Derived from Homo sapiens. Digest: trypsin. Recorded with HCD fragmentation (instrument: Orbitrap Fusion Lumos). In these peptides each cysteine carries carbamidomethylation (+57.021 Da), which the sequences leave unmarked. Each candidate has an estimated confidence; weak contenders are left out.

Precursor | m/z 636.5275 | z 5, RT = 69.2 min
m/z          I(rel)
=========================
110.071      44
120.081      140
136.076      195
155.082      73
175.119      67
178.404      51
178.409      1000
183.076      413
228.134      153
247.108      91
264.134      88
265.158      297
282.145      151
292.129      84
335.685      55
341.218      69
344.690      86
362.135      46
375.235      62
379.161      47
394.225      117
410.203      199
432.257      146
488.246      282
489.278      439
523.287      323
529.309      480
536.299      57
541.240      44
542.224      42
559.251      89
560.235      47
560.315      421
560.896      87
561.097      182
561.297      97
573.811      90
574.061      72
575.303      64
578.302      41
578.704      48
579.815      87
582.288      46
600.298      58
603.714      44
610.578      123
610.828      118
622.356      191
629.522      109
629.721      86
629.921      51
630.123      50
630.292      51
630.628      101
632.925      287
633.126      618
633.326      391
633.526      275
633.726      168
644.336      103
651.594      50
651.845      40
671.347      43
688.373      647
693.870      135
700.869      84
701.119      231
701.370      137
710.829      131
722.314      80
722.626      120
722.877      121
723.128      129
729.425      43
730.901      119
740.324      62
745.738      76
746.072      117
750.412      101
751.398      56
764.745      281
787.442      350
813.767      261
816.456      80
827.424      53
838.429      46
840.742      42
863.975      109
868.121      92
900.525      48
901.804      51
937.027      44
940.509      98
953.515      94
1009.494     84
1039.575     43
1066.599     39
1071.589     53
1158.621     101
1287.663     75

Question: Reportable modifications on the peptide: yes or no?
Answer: No reportable modification.

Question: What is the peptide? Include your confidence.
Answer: QYSPTYFGPEHAQVLSGHLLHSSLPGLSR
Reliability: high
Alternative assignments: none close

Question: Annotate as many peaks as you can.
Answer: 175.119 (y(1)), 375.235 (y(3)), 432.257 (y(4)), 529.309 (y(5)), 265.158 (y(5)²⁺), 729.425 (y(7)), 816.456 (y(8)), 953.515 (y(9)), 1066.599 (y(10)), 730.901 (y(14)²⁺), 787.442 (y(15)²⁺), 745.738 (y(21)³⁺), 764.745 (y(22)³⁺), 813.767 (y(23)³⁺), 868.121 (y(24)³⁺), 901.804 (y(25)³⁺), 560.896 (y(26)⁵⁺), 578.302 (y(27)⁵⁺), 292.129 (b(2)), 379.161 (b(3)), 740.324 (b(6)), 362.135 (b(3)-NH3), 559.251 (b(5)-H2O), 560.235 (b(5)-NH3), 722.314 (b(6)-H2O), 264.134 (a(2)), 632.925 (prec-H2O⁵⁺), 633.126 (prec-NH3⁵⁺), 341.218 (internal QVL), 110.071 (immonium H), 120.081 (immonium F), 136.076 (immonium Y), 561.097 (y(26)⁵⁺+i), 561.297 (y(26)⁵⁺+2i), 633.326 (prec-NH3⁵⁺+i), 633.526 (prec-NH3⁵⁺+2i), 633.726 (prec-NH3⁵⁺+3i), 746.072 (y(21)³⁺+i)